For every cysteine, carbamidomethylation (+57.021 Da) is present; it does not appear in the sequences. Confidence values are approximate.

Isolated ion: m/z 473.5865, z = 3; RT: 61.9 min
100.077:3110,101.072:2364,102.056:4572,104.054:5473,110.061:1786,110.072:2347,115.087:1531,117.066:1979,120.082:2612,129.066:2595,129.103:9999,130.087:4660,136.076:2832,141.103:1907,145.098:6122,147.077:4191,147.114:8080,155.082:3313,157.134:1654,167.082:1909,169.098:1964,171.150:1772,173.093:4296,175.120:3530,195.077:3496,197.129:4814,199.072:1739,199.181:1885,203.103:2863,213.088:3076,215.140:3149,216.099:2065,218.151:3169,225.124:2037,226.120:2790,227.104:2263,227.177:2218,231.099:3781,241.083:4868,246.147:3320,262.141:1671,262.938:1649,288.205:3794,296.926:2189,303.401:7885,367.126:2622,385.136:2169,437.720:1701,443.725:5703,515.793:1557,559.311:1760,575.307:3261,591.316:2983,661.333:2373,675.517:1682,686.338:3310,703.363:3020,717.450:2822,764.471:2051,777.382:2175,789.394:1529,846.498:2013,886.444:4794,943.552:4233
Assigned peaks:
- 102.056: immonium E
- 129.103: y1-H2O
- 130.087: y1-NH3
- 145.098: a2
- 147.114: y1
- 155.082: b2-H2O
- 173.093: b2
- 515.793: y9++
- 559.311: y10++
- 717.450: y6
- 846.498: y7
- 943.552: y8
Peptide matches:
1. ATESSPEVEKLTK - secure
PTMs: none
Chemical formula: C60H103N15O24
Calculated monoisotopic mass: 1417.7300 Da
Precursor error: +5.4 ppm
Explained intensity: 27%
Bond coverage: 7 of 12
Measured neutral mass: 1417.738 Da

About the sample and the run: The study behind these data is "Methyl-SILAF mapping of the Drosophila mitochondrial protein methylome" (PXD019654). Sampled organism(s): Drosophila melanogaster. The digesting enzyme was trypsin. Fragmentation was carried out by HCD.